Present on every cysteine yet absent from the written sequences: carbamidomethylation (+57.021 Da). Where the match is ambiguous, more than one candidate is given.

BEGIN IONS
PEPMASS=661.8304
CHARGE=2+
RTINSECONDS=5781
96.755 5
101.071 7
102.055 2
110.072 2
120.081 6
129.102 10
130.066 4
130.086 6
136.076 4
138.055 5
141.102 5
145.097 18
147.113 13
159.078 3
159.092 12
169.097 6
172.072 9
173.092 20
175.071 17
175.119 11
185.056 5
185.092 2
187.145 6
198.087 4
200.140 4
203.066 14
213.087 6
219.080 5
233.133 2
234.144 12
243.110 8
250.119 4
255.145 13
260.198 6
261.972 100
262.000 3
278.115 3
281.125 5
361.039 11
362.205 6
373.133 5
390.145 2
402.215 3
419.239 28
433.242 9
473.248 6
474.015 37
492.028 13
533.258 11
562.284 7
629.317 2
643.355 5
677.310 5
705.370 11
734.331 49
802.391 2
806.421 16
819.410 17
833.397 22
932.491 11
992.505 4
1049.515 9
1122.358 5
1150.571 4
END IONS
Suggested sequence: TATGWTTSQEIK
Assignment confidence: secure
Mods: none
Elemental formula: C57H91N15O21
Theoretical neutral mass: 1321.6514 Da
Precursor mass error: -3.9 ppm
Cleavages seen: 7 of 11
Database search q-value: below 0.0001
From protein: Ciliary microtubule inner protein 2A-C-like domain-containing protein (TRIADDRAFT_53148, B3RNF6)
Annotated peaks:
b2 173.092
a2 145.097
y7 806.421
y1 147.113
W immonium 159.092
y6 705.370
y1-H2O 129.102
y9 1049.515
Q immonium 101.071
y1-NH3 130.086
y2 260.198
y8 992.505
y10 1150.571
E immonium 102.055
Probable second peptide in the scan: GNAM(ox)LNSAQPFR (2+, m/z 661.32): b2 172.072, y1 175.119, b3 243.110, b4 390.145, y3 419.239, y7 819.410, y8 932.491

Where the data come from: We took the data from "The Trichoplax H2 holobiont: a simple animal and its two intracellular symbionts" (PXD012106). The analysed material came from Trichoplax sp. H2. Experimental condition: material: whole animals. The protein sample was treated with trypsin for digestion. How were the spectra acquired? On Q Exactive, using HCD.